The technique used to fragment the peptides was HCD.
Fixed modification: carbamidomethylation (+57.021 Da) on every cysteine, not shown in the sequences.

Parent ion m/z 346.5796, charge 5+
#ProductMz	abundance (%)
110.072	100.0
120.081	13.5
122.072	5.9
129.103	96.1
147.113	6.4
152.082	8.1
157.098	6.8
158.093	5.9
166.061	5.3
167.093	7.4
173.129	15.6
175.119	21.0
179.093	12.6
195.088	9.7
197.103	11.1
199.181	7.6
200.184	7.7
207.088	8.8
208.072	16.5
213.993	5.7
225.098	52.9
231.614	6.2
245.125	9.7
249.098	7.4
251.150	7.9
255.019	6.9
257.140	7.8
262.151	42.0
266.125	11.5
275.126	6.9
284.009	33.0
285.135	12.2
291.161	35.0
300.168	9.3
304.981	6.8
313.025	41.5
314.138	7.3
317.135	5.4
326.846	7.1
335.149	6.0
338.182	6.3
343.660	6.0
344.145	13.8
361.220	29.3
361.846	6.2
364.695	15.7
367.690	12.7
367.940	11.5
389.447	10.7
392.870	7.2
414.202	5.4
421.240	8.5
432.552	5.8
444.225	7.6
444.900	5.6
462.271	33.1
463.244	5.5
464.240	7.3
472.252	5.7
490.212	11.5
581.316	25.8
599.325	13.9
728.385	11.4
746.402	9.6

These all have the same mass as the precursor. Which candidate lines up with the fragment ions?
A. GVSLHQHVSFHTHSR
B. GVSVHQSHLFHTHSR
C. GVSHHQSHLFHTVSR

C
Matched b and y ion counts: 4 for A, 4 for B and 8 for C.

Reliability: confident, 99%
Fragment ions: 110.07 (imm(H)) | 129.10 (a(2)) | 225.10 (SH internal) | 262.15 (y(2)) | 291.16 (y(5)-H2O²⁺) | 462.27 (y(4)) | 361.22 (y(3)) | 581.32 (y(5)-H2O) | 175.12 (y(1)) | 364.70 (y(6)-H2O²⁺) | 599.33 (y(5)) | 120.08 (imm(F)) | 285.14 (FH internal) | 266.13 (HQ internal) | 728.39 (y(6)-H2O) | 197.10 (SH-CO internal) | 245.13 (y(2)-NH3) | 746.40 (y(6)) | 300.17 (y(5)²⁺) | 207.09 (SH-H2O internal) | 421.24 (y(7)-H2O²⁺) | 251.15 (HL internal) | 257.14 (FH-CO internal) | 275.13 (HH internal) | 157.10 (b(2)) | 338.18 (SHL internal) | 158.09 (y(1)-NH3)